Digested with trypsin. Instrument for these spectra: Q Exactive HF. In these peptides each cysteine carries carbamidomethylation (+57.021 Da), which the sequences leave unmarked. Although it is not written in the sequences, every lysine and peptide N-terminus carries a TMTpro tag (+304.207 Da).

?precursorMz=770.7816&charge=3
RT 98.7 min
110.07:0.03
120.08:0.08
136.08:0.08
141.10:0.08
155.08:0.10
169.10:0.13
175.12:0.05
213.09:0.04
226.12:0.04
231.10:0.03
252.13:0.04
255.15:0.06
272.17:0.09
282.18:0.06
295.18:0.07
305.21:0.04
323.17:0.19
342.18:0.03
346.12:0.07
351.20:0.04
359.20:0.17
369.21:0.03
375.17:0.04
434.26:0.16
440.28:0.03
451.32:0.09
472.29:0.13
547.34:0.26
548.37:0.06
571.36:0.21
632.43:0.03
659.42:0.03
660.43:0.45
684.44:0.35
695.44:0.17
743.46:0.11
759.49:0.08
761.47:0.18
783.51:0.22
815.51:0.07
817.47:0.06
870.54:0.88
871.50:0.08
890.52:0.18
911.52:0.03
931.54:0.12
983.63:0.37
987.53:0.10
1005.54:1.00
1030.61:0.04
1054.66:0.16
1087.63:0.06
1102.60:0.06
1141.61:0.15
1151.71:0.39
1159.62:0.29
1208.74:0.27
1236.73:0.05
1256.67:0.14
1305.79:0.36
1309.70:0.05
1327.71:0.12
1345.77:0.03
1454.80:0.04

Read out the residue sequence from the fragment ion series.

Precursor at m/z 770.7816 and 3+, hence neutral mass 2309.323 Da.

Start at 19.018 (water plus a proton) and follow the y series from the C-terminus:
y1 175.12: +156.10 = R
y2 272.17: +97.05 = P
y3 359.20: +87.03 = S
y4 472.29: +113.09 = L/I
y5 571.36: +99.07 = V
y6 684.44: +113.08 = L/I
y7 783.51: +99.07 = V
y8 870.54: +87.03 = S
y9 983.63: +113.09 = L/I
y10 1054.66: +71.03 = A
y11 1151.71: +97.05 = P
y12 1208.74: +57.03 = G
y13 1305.79: +97.05 = P
Subtracting the last y ion from MH+: 1004.54 = an unresolved gap

From a start of one proton (1.007), the b ions read from the N-terminal end:
b1 434.26: +433.25 = E with the terminal +304.21
b2 547.34: +113.08 = L/I
b3 660.43: +113.09 = L/I
b4 761.47: +101.04 = T
b5 890.52: +129.05 = E
b6 1005.54: +115.02 = D
b7 1102.60: +97.06 = P
b8 1159.62: +57.02 = G
b9 1256.67: +97.05 = P
b10 1327.71: +71.04 = A

The spectrum is assigned to ELLTEDPGPAISVLVLSPR, calculated mass 2309.317 Da. The ladders do not distinguish L from I.

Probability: 0.99
Identified fragments: 141.10 [int. PA-CO]; 155.08 [int. PG]; 169.10 [int. PA]; 175.12 [y1]; 213.09 [int. DP]; 226.12 [int. GPA]; 231.10 [int. TE]; 252.13 [int. PGP]; 255.15 [y2-NH3]; 272.17 [y2]; 282.18 [int. PAI]; 305.21 [tag ion]; 323.17 [int. PGPA]; 342.18 [y3-NH3]; 346.12 [int. TED]; 359.20 [y3]; 369.21 [int. PAIS]; 434.26 [b1]; 472.29 [y4]; 547.34 [b2]; 571.36 [y5]; 632.43 [a3]; 660.43 [b3]; 684.44 [y6]; 743.46 [b4-H2O]; 761.47 [b4]; 783.51 [y7]; 870.54 [y8]; 890.52 [b5]; 983.63 [y9]; 987.53 [b6-H2O]; 1005.54 [b6]; 1054.66 [y10]; 1102.60 [b7]; 1141.61 [b8-H2O]; 1151.71 [y11]; 1159.62 [b8]; 1208.74 [y12]; 1256.67 [b9]; 1305.79 [y13]; 1309.70 [b10-H2O]; 1327.71 [b10]
Looks chimeric with: EILVGDVGVTITDPFK (3+), giving 451.32 [y1]; 695.44 [y3]; 759.49 [b4]; 911.52 [y5]; 931.54 [b6]; 1030.61 [b7]; 1087.63 [b8]